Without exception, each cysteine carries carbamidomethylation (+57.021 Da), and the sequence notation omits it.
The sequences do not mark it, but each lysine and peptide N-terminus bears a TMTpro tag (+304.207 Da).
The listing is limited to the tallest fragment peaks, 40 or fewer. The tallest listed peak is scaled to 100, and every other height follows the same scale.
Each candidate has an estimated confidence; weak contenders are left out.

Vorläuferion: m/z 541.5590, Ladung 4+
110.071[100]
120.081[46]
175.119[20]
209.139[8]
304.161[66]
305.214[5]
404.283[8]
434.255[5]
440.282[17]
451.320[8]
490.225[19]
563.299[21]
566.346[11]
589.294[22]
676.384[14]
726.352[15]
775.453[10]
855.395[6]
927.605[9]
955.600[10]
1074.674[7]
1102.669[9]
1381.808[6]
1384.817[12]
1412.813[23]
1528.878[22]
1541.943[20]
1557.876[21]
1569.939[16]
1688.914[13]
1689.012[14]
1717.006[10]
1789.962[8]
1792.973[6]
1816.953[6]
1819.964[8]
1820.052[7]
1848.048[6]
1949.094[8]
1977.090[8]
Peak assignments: 110.071 immonium H; 305.214 cleaved tag; 434.255 b1; 451.320 y1; 563.299 b2; 566.346 y2; 676.384 b3; 775.453 b4; 1074.674 a7; 1102.669 b7
Candidate peptides:
  EEIVLLTHGDSVDK, 99%
Mods: only the fixed ones
Chemical formula: C83[13C]14H161N19[15N]4O31
Theoretical neutral mass: 2162.2080 Da
Mass error: -0.5 ppm
Intensity explained: 29%
Cleavages seen: 7 of 13
Protein: GMP synthase [glutamine-hydrolyzing] (Gmps, Q4V7C6)
Protein positions: 146-159
Taxon: Rattus norvegicus
Order not fixed by the main ion series: L5-T7, H8-V12

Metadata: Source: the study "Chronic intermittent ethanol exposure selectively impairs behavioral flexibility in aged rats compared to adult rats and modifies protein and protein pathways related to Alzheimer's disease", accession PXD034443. The origin of the sample is Rattus norvegicus. Protease for the digest: trypsin. The instrument used was Q Exactive HF.